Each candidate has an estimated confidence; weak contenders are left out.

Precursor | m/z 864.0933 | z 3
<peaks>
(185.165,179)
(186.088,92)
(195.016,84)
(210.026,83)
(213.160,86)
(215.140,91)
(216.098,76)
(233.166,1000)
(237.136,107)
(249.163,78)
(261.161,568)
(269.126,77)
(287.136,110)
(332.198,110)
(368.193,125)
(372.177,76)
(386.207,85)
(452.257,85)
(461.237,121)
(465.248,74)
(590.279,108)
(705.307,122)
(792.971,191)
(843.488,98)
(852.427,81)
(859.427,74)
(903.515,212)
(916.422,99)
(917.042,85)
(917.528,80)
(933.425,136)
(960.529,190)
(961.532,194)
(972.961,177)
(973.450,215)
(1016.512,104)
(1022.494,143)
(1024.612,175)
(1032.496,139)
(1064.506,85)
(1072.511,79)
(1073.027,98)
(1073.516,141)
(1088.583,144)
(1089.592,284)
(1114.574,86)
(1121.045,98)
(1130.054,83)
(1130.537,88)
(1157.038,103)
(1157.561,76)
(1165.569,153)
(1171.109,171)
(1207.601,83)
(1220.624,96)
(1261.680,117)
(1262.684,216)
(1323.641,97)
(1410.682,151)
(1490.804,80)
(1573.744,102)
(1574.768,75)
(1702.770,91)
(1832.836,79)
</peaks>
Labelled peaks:
y_4 461.24
y_5 +E 590.28
y_6 +D 705.31
y_8 +LD 933.43
y_9 +V 1032.50
y_11 +YK 1323.64
y_12 +S 1410.68
y_13 +Y 1573.74
y_14 +E 1702.77
y_15^2+ +E 916.42
y_16^2+ +I 972.96
y_17^2+ +V 1022.49
y_18^2+ +T 1073.03
y_19^2+ +N 1130.05
y_20^2+ +A 1165.57
b_2 +LF 261.16
b_3 +A 332.20
y_2-H2O 186.09
y_18-NH3^2+ 1064.51
y_20-NH3^2+ 1157.04
b_19-NH3^2+ 1121.05
a_2 233.17
internal VI-CO 185.17
internal VI 213.16
internal NT 216.10
internal ANT-H2O 269.13
internal ANT 287.14
internal IEE 372.18
internal ANTV 386.21
Top hit: LFANTVIEEYSYKVLDDEKENA
Est. probability: 0.99
Formula: C116H176N26O41; Theoretical neutral mass: 2589.2486 Da; Precursor mass error: +3.6 ppm; Explained intensity: 52%; Stretches of unproven order: L1-F2, Y12-K13, L15-D16, K19-A22

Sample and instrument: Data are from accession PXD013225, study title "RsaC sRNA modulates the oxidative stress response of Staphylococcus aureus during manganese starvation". The origin of the sample is Staphylococcus aureus. Conditions of this sample: material: cytoplasmic proteins; method: label-free nanoLC-MS/MS. Protease for the digest: trypsin.